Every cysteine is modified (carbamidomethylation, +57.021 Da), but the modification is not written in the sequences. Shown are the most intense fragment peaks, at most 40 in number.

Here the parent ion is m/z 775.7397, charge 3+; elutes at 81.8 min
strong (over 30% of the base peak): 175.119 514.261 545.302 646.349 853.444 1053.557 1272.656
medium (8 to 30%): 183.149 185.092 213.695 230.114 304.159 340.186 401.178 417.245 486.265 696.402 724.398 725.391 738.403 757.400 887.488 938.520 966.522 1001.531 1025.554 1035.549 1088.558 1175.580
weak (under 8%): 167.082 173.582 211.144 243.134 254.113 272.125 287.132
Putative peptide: DREIPLELSPSSNLQTGAIER (secure, 99%)
Formula: C98H165N29O36
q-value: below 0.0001
Peak annotations: b7 = 853.44 | b4 = 514.26 | y12 = 1272.66 | y6 = 646.35 | b9 = 1053.56 | y1 = 175.12 | y5 = 545.30 | int. SP = 185.09 | a9 = 1025.55 | b8 = 966.52 | b6 = 724.40 | y10 = 1088.56 | y11 = 1175.58 | b9-H2O = 1035.55 | b3 = 401.18 | y8 = 887.49 | y9 = 1001.53 | a4 = 486.27 | int. EIP = 340.19 | a6 = 696.40 | y2 = 304.16 | int. IP-CO = 183.15 | int. QT = 230.11 | y3 = 417.25 | int. SPS = 272.13 | int. EI = 243.13 | int. IP = 211.14 | y2-NH3 = 287.13 | int. SP-H2O = 167.08 | int. SPS-H2O = 254.11

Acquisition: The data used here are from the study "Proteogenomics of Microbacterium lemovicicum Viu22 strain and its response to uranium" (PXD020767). Taxon: Microbacterium sp. LEw-1055. Conditions of this sample: strain: Viu22. The sample was digested using trypsin. Instrument of acquisition: Q Exactive HF.